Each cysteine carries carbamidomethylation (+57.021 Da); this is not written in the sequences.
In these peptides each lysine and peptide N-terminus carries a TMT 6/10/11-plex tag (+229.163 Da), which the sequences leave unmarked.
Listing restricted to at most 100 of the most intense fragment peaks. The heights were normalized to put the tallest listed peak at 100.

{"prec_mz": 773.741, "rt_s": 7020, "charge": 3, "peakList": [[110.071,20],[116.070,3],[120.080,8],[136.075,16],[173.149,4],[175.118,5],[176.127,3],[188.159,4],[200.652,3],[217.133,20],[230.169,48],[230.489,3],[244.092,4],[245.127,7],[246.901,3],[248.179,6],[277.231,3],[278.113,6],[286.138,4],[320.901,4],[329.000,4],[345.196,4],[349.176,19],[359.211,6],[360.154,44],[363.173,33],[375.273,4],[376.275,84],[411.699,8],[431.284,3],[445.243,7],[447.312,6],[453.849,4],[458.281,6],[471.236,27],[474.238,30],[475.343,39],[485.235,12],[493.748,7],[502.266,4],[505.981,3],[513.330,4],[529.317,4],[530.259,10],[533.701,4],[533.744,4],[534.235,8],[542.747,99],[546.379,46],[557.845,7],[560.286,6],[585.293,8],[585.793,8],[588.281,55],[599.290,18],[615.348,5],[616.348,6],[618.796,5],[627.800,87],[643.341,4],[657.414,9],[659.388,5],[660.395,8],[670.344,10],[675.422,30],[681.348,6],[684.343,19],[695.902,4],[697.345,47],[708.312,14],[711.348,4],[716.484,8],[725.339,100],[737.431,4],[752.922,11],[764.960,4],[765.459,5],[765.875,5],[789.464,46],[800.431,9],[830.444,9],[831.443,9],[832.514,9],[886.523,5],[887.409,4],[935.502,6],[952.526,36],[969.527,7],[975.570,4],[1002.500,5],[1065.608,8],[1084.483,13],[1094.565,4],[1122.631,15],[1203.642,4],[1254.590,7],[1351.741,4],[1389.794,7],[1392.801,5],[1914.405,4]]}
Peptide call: EDNHPFDLGLYNEAVK (confidence 99%)
Modifications: only the fixed ones
Molecular formula: C99[13C]8H161N23[15N]2O32
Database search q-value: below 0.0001
Protein: Replication protein A3 (RPA3, A0ABI7WGE2)
Stretches of unproven order: none
Assignments: 110.07 -> immonium H, 120.08 -> immonium F, 136.08 -> immonium Y, 217.13 -> int(PF-CO), 230.17 -> intact tag, 244.09 -> int(NE), 245.13 -> int(PF), 278.11 -> int(YN), 286.14 -> int(DLG), 359.21 -> b1, 360.15 -> int(PFD), 363.17 -> b4^2, 376.28 -> y1, 411.70 -> b5^2, 474.24 -> b2, 475.34 -> y2, 485.24 -> b6^2, 530.26 -> int(PFDLG), 533.74 -> b7-H2O^2, 534.24 -> b7-NH3^2, 542.75 -> b7^2, 546.38 -> y3, 560.29 -> a3, 588.28 -> b3, 599.29 -> b8^2, 618.80 -> b9-H2O^2, 627.80 -> b9^2, 643.34 -> int(PFDLGL), 657.41 -> y4-H2O, 675.42 -> y4, 684.34 -> b10^2, 697.35 -> a4, 708.31 -> b4-NH3, 725.34 -> b4, 765.88 -> b11^2, 789.46 -> y5, 887.41 -> b13^2, 935.50 -> y6-NH3, 952.53 -> y6, 1065.61 -> y7, 1084.48 -> b7, 1122.63 -> y8, 1254.59 -> b9

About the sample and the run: Sample source (organism): Felis catus. Experimental condition: material: kidney cortex. Protease: trypsin. MS/MS acquired on Orbitrap Fusion Lumos.